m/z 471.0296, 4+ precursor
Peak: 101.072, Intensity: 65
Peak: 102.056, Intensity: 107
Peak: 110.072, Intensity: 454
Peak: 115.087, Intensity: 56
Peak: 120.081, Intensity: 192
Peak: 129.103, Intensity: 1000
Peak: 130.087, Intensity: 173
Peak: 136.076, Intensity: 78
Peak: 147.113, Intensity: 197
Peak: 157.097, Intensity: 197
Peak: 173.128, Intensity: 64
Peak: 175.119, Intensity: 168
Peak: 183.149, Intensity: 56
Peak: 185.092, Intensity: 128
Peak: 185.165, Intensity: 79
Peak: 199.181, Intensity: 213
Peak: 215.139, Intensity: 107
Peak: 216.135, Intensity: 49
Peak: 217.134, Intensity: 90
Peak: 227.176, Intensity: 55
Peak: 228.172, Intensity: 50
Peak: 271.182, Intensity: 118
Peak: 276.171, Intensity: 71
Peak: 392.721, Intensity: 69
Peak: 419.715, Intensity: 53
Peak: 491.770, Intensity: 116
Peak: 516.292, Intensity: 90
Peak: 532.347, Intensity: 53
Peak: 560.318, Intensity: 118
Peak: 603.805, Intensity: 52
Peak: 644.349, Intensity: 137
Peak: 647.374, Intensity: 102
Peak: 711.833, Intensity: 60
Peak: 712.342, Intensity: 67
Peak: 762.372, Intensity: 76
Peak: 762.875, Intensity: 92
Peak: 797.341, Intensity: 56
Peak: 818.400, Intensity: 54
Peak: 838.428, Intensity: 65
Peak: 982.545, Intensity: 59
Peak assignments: 110.07 [H immonium]; 120.08 [F immonium]; 129.10 [y1-H2O]; 130.09 [y1-NH3]; 147.11 [y1]; 157.10 [a2]; 185.09 [b2]; 228.17 [y2-H2O]; 392.72 [y7(2+)]; 491.77 [y9(2+)]; 532.35 [y5]; 647.37 [y6]
Interpretation: SPFKVKVLPTHDASKVK (probable, 90%)
Elemental formula: C87H145N23O23
Calculated monoisotopic mass: 1880.0884 Da
Precursor error: +0.5 ppm
Cleavages seen: 6 of 16
Source protein: Filamin-A (FLNA, P21333)
Protein's organism: Homo sapiens
Precursor neutral mass: 1880.089 Da

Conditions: Sample from Homo sapiens. The sample: material: peripheral blood mononuclear cells; treatment: inflammatory stimulation; extract: cytoplasmic protein fraction; method: Q Exactive, shotgun LC-MS/MS. Digested with trypsin. Fragmentation was done with HCD.